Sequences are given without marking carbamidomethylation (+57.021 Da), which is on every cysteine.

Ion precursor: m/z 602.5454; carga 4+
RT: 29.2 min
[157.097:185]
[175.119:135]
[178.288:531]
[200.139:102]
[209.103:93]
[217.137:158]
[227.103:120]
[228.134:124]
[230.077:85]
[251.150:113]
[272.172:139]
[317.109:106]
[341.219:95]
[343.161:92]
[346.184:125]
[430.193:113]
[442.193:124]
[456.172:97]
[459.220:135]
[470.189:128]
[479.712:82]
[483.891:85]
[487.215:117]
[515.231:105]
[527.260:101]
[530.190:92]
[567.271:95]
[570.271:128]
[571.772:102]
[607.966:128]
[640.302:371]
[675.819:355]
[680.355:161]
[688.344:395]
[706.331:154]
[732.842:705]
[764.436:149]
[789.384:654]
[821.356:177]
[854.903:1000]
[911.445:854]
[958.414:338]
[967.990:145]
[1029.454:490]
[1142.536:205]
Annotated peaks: 157.10 is b2, 175.12 is y1, 200.14 is NL-CO internal, 209.10 is AH internal, 228.13 is NL internal, 230.08 is DN internal, 251.15 is HI internal, 317.11 is SDN internal, 341.22 is NLL internal, 343.16 is DNL internal, 346.18 is y3, 430.19 is SDNL internal, 456.17 is b5-NH3, 479.71 is y8++, 515.23 is y9++, 570.27 is y15+++, 571.77 is y10++, 607.97 is y16+++, 640.30 is y11++, 675.82 is y12++, 706.33 is y6, 732.84 is y13++, 789.38 is y14++, 821.36 is y7, 854.90 is y15++, 911.45 is y16++, 958.41 is y8, 967.99 is y17++, 1029.45 is y9, 1142.54 is y10
Sequence: VGSDNLLMINAHIAHDCTVGNR (0.99)
PTMs: only the fixed ones
Formula: C99H163N33O33S2
Mass error: -0.3 ppm
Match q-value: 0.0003
Protein: Acyl-[acyl-carrier-protein]--UDP-N-acetylglucosamine O-acyltransferase (lpxA, Q8X8X8)
Species: Escherichia coli
Order taken from the database: V1-G2, S3-N5, C17-V19, G20-N21

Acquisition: The sample was obtained from Escherichia coli. Experimental condition: run type: fraction series; strain: K12; material: affinity pull-down eluate from cell lysate; genotype: SPA-tagged nusG; treatment: anti-FLAG pull-down, bait NusG; extract: sulfo-SDA crosslinked tryptic peptides, peptide size exclusion fraction; fraction: SEC fraction 07. Protease used: trypsin. Run on Orbitrap Fusion Lumos.